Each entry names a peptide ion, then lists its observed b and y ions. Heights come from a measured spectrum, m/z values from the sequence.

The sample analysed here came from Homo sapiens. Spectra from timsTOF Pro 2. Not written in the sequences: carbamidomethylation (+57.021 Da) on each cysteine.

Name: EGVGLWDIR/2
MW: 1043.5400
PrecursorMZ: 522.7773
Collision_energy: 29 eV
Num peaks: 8
286.140 61 b3
288.203 100 y2
403.230 59 y3
589.309 84 y4
702.393 28 y5
759.415 48 y6
858.483 60 y7
915.505 57 y8

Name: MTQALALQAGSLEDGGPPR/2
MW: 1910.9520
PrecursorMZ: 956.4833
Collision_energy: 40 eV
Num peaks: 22
361.154 36 b3
369.224 54 y3
432.191 80 b4
483.267 100 y5
545.275 69 b5
598.294 69 y6
616.312 36 b6
727.337 66 y7
729.396 37 b7
840.421 17 y8
857.455 79 b8
927.453 36 y9
928.492 34 b9
984.474 77 y10
985.514 24 b10
1055.512 70 y11
1183.570 44 y12
1185.630 60 b12
1296.654 30 y13
1367.691 14 y14
1543.742 31 b16
1679.871 70 y17

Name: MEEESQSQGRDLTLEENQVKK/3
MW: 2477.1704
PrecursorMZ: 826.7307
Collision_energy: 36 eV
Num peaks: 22
261.090 51 b2
275.208 32 y2
374.276 64 y3
390.133 45 b3
502.335 40 y4
519.176 32 b4
606.208 33 b5
616.378 58 y5
695.799 45 b12^2+
734.266 55 b6
745.420 32 y6
821.298 29 b7
829.447 35 y14^2+
872.963 41 y15^2+
874.463 56 y7
949.357 7 b8
980.508 100 y17^2+
987.547 42 y8
1045.030 20 y18^2+
1109.551 19 y19^2+
1166.540 32 b20^2+
1174.072 30 y20^2+